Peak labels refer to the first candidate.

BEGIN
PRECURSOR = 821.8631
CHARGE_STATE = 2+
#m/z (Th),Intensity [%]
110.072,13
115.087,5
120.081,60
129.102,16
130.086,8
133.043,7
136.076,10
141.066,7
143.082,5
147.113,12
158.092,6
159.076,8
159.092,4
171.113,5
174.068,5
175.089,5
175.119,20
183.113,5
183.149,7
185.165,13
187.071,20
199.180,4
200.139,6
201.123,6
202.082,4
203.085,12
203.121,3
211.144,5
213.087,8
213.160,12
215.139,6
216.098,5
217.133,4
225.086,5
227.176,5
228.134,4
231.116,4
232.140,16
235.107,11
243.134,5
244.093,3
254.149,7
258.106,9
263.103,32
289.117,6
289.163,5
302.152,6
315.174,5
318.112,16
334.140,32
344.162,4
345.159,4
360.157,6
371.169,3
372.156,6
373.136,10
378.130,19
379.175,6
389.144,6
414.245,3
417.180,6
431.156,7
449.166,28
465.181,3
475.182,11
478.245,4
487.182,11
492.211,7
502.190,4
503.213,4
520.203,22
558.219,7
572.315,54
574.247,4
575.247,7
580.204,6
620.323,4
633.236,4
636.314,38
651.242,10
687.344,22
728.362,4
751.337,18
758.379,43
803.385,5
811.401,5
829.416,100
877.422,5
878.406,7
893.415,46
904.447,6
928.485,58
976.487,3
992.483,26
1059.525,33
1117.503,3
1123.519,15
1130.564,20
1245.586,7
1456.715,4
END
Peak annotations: 175.119: y1 | 232.140: y2 | 379.175: y3 | 478.245: y4 | 636.314: y6 | 751.337: y7 | 893.415: y9 | 992.483: y10 | 1123.519: y11 | 187.071: b2 | 334.140: b3 | 449.166: b4 | 520.203: b5 | 651.242: b6 | 158.092: y1-NH3 | 414.245: y4-CH4SO | 572.315: y6-CH4SO | 687.344: y7-CH4SO | 758.379: y8-CH4SO | 829.416: y9-CH4SO | 928.485: y10-CH4SO | 1059.525: y11-CH4SO | 1130.564: y12-CH4SO | 1245.586: y13-CH4SO | 431.156: b4-H2O | 502.190: b5-H2O | 633.236: b6-H2O | 159.076: a2 | 492.211: a5 | 244.093: internal ADG | 258.106: internal AAD | 302.152: internal AMV | 318.112: internal DAM | 378.130: internal DFD | 417.180: internal DAMV | 465.181: internal FDAM | 120.081: immonium F
Candidate: ADFDAMVAADGTVM[Oxidation]GR
Reliability: confident
Other possibilities: none close
Elemental formula: C67H107N19O25S2; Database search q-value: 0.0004; Species: Spodoptera frugiperda; Measured neutral mass: 1641.712 Da

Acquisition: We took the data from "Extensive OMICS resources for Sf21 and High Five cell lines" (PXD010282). Species listed for the study: Spodoptera frugiperda and Trichoplusia ni. Digestion enzyme: trypsin. Processing: isotope clusters collapsed and converted to charge 1; other peaks left as measured.